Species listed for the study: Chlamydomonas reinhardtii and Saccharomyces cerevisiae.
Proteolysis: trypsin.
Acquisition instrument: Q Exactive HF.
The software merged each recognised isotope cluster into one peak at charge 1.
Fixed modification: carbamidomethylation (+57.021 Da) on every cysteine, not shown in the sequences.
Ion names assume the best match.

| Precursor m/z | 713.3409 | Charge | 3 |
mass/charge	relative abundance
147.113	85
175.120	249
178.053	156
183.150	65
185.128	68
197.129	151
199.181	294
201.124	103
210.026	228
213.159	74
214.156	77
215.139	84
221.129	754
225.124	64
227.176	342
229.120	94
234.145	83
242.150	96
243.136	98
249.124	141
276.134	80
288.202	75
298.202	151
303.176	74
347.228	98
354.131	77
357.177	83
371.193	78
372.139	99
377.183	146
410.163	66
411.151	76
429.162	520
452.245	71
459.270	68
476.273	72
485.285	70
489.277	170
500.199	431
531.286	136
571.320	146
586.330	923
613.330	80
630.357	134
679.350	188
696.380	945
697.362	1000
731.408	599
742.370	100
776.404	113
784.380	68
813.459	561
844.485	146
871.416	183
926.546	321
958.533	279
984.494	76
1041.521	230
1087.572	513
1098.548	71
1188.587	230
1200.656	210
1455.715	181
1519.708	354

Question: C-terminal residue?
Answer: Lysine, K.

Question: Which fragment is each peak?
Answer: 147.113 -> y1, 221.129 -> a2, 234.145 -> y2, 249.124 -> b2, 347.228 -> y3, 377.183 -> b3, 476.273 -> y4, 613.330 -> y5, 742.370 -> y6, 871.416 -> y7, 984.494 -> y8, 1041.521 -> y9, 1188.587 -> y10, 1455.715 -> y13-CH4SO, 1519.708 -> y13

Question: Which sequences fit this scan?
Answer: TFQLEPSM(ox)FGLEEHELSK - 0.99

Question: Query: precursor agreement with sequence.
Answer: Since the calculated m/z is 713.3419, the error works out to -1.4 ppm.

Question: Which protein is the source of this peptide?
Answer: Anthranilate phosphoribosyltransferase (TRP4, P07285, Saccharomyces cerevisiae), residues 282 to 299.

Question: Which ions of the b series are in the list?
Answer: b2 and b3.